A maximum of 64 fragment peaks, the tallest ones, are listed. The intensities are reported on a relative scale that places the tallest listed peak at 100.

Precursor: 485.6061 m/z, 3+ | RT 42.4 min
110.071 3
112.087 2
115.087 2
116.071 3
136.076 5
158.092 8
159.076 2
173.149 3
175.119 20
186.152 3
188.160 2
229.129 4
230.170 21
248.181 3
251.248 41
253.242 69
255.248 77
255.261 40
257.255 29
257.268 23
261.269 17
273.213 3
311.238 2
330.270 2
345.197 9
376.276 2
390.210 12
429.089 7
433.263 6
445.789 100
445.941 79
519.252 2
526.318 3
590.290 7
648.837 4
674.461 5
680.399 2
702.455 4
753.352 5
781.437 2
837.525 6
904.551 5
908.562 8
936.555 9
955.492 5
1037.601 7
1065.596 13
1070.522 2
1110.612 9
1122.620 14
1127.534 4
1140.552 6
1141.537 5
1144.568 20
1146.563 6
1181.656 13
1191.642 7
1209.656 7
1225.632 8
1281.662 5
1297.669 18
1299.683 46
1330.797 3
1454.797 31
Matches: {"[TMT6plex]-DK[TMT6plex]YAEGSAR": "high"}
Modifications: a TMT 6/10/11-plex tag on the N-terminus and a TMT 6/10/11-plex tag on K2
Molecular formula: C57[13C]8H105N15[15N]2O20
Precursor mass error: +2.3 ppm
Share of listed intensity explained: 26%
Bonds covered: 8 of 8
Source protein: Nuclear protein 1b (A0A3Q2D0X7)
Position in protein: 29-37
Peptide ends: one end was not made by the enzyme
Stretches of unproven order: none
Peak labels:
ion	m/z
Imm-R-NH3	112.087
Imm-Y	136.076
y1-NH3	158.092
y1	175.119
y2-NH3	229.129
whole tag	230.170
b1	345.197
y4	390.210
b3²⁺	433.263
y5	519.252
y6	590.290
a2	674.461
b2	702.455
y7	753.352
a3	837.525
a4	908.562
b4	936.555
a5	1037.601
b5	1065.596
y8	1110.612
b6	1122.620
a7	1181.656
b7-H2O	1191.642
b7	1209.656
precursor	1454.797

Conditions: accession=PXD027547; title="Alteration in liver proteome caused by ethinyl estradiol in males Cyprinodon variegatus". The sample was taken from Cyprinodon variegatus. enzyme=trypsin. Note that the instrument was LTQ Orbitrap Elite.